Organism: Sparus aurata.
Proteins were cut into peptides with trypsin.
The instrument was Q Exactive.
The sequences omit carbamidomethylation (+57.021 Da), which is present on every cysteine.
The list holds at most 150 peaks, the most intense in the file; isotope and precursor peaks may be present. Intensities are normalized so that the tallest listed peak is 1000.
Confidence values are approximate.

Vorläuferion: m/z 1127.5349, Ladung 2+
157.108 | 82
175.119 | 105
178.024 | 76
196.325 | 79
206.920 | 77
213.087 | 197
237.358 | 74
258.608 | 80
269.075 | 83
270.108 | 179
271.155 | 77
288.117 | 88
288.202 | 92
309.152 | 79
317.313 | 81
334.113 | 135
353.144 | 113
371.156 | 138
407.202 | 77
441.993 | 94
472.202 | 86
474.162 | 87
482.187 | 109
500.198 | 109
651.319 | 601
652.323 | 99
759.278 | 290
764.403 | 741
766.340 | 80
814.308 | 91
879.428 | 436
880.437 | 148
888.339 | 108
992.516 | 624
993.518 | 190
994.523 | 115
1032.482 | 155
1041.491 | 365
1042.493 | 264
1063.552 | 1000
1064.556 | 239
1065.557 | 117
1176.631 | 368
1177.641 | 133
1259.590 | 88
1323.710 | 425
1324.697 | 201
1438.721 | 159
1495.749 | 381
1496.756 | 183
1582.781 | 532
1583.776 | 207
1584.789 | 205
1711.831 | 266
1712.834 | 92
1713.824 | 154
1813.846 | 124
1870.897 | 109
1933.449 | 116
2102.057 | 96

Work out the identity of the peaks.
157.108: y1-H2O | 175.119: y1 | 213.087: int PD | 270.108: int PDG | 288.117: int GTE | 371.156: int TPDG | 500.198: int PDGTE | 651.319: y6 | 652.323: y6 isotope | 764.403: y7 | 879.428: y8 | 880.437: y8 isotope | 992.516: y9 | 993.518: y9 isotope | 994.523: y9 2nd isotope | 1032.482: y20-H2O++ | 1041.491: y20++ | 1063.552: y10 | 1064.556: y10 isotope | 1065.557: y10 2nd isotope | 1176.631: y11 | 1177.641: y11 isotope | 1323.710: y12 | 1438.721: y13 | 1495.749: y14 | 1496.756: y14 isotope | 1582.781: y15 | 1583.776: y15 isotope | 1584.789: y15 2nd isotope | 1711.831: y16 | 1712.834: y16 isotope | 1713.824: y16 2nd isotope

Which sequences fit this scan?
ATPDGTESGDFLALDLGGTNFR
Certainty: almost certain

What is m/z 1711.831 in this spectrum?
At m/z 1711.831 the ion is y16, which denotes the last 16 residues (ESGDFLALDLGGTNFR), charge 1+.

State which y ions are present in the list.
y1, y6, y7, y8, y9, y10, y11, y12, y13, y14, y15, y16 and y20.

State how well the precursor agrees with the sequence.
Theory gives m/z 1127.5348; the error is then +0.1 ppm.